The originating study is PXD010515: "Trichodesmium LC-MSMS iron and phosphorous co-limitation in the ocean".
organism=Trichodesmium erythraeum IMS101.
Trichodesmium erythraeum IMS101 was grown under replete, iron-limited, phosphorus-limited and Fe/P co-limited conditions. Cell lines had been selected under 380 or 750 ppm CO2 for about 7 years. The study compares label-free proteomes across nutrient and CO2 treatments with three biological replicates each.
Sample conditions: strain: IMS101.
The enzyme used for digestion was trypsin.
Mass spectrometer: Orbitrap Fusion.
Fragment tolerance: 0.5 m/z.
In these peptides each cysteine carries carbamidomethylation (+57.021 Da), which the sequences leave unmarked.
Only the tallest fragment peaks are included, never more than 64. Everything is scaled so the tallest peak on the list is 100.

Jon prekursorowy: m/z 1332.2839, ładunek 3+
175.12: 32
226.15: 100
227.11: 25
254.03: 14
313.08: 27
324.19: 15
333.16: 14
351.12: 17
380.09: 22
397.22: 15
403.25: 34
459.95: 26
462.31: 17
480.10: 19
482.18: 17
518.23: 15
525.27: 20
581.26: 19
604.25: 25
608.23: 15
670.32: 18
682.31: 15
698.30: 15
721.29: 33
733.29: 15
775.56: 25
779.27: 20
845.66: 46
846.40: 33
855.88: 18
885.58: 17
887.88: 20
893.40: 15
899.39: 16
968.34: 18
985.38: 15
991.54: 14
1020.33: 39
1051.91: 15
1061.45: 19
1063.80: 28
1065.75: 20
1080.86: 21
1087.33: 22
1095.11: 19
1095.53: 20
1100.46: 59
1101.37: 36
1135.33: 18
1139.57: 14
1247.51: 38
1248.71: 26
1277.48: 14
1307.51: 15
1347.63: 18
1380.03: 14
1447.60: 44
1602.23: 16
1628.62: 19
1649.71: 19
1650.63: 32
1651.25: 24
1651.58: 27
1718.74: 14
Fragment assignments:
| m/z | ion |
|---|---|
| 175.12 | y1+ |
| 403.25 | y3+ |
| 518.23 | y4+ |
| 845.66 | y7+ |
| 1061.45 | y9+ |
| 1247.51 | y10+ |
| 1447.60 | y12+ |
| 1649.71 | y31++ |
| 1020.33 | b10+ |
| 1051.91 | b22++ |
| 1080.86 | b23++ |
| 1718.74 | y33-H2O++ |
| 581.26 | b6-NH3+ |
Potential peptides:
1. MSPQPGVPPEEAGAAVAAESSTGTWTTVWTDLLTDLDR with a calcium ion in place of two protons (+37.947 Da) (unlocalised) (0.40)
2. other (0.60)
Precursor neutral mass: 3993.830 Da